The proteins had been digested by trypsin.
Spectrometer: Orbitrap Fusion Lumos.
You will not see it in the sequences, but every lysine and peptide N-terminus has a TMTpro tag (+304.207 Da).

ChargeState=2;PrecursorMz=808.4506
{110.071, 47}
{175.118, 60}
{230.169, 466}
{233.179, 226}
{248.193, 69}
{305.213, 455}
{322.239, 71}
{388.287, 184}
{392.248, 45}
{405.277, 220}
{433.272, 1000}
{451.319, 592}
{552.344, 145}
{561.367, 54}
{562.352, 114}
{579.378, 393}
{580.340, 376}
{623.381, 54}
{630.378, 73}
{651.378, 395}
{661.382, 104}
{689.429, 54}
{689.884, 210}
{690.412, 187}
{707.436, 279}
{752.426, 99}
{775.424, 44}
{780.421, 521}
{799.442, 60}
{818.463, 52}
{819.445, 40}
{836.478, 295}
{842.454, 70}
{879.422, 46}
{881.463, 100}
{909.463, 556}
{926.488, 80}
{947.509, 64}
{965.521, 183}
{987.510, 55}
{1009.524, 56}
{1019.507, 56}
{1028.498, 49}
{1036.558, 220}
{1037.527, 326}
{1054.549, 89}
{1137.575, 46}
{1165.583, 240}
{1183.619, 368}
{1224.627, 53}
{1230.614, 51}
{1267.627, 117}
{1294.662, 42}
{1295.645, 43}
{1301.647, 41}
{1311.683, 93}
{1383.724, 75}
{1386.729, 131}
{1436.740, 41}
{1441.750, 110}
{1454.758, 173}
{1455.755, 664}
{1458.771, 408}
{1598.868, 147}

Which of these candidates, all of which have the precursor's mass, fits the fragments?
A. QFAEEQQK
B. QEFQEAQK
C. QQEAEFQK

(A)
b and y ions matched: 14 for A, 6 for B and 6 for C.

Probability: 99%
Annotation:
433.27 → b1
451.32 → y1
909.46 → b5
780.42 → b4
305.21 → whole tag
651.38 → b3
579.38 → y2
580.34 → b2
1183.62 → y7
1037.53 → b6
836.48 → y4
707.44 → y3
1165.58 → b7
405.28 → a1
1036.56 → y6
690.41 → y3-NH3
965.52 → y5
552.34 → a2
562.35 → y2-NH3
881.46 → a5
752.43 → a4
947.51 → y5-H2O
799.44 → precursor-H2O^2
1009.52 → a6
1019.51 → b6-H2O
561.37 → y2-H2O
689.43 → y3-H2O
623.38 → a3
818.46 → y4-H2O
819.45 → y4-NH3